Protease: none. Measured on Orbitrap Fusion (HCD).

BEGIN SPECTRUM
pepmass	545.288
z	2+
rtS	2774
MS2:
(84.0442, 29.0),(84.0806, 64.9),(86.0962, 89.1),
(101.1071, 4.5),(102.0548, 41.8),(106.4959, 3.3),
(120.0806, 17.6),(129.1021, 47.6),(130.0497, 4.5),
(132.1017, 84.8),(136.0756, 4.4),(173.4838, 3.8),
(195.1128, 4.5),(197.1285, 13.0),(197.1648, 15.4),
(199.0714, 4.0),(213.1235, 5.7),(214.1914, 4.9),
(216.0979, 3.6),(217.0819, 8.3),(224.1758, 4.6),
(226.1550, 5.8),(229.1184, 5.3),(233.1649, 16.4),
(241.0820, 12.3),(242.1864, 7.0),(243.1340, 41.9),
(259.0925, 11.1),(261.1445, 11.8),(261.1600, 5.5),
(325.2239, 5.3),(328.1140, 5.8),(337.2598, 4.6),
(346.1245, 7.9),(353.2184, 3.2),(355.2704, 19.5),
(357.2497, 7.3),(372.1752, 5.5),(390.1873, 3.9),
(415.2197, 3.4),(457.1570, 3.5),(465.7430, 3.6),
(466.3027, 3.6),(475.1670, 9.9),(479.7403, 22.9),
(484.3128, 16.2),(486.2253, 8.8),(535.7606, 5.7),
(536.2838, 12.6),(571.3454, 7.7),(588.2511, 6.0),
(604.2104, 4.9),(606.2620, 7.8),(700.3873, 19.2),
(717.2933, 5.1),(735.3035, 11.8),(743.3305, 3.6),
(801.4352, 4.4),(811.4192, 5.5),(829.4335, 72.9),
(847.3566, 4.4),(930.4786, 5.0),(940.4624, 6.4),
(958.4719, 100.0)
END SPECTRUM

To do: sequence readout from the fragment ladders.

The uncharged mass of the precursor at m/z 545.288 (2+) is 1088.561 Da.

y ladder from the C-terminus, baseline water + proton = 19.018:
y1 132.1017: +113.0839 = L/I
y2 261.1445: +129.0428 = E
y3 390.1873: +129.0428 = E
y5 606.2620: +216.0747 = a mass that would fit C + L/I, or D + T, or E + S
y6 735.3035: +129.0415 = E
Last y ion to MH+: 354.27 = an open gap

b series read N-terminus first; origin at a proton (1.007):
b2 242.1864: +241.1791 = a mass that would fit K + L/I
b3 355.2704: +113.0840 = L/I
b4 484.3128: +129.0424 = E
b5 571.3454: +87.0326 = S
b6 700.3873: +129.0419 = E
b7 829.4335: +129.0462 = E
b8 958.4719: +129.0384 = E
Taking water and the last b ion from MH+ leaves 113.09 = L/I

From these steps alone: [gap 241.1791]LESEEEL. L = Leu or Ile.

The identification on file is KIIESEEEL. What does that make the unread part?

Gap 241.1791 -> KI (241.179)
Calculated mass 1088.560 Da; observed 1088.561 Da.

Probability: 99%
Assignments:
132.1017 y1
261.1445 y2
390.1873 y3
606.2620 y5
735.3035 y6
242.1864 b2
355.2704 b3
484.3128 b4
571.3454 b5
700.3873 b6
829.4335 b7
415.2197 b7²⁺
958.4719 b8
479.7403 b8²⁺
243.1340 y2-H2O
372.1752 y3-H2O
588.2511 y5-H2O
717.2933 y6-H2O
224.1758 b2-H2O
337.2598 b3-H2O
466.3027 b4-H2O
811.4192 b7-H2O
940.4624 b8-H2O
101.1071 a1
214.1914 a2
801.4352 a7
930.4786 a8
536.2838 p-H2O²⁺
199.0714 int(ES-H2O)
217.0819 int(ES)
241.0820 int(EE-H2O)
259.0925 int(EE)
328.1140 int(ESE-H2O)
346.1245 int(ESE)
475.1670 int(ESEE)
84.0442 immonium E-H2O
84.0806 immonium K-NH3
86.0962 immonium L/I
102.0548 immonium E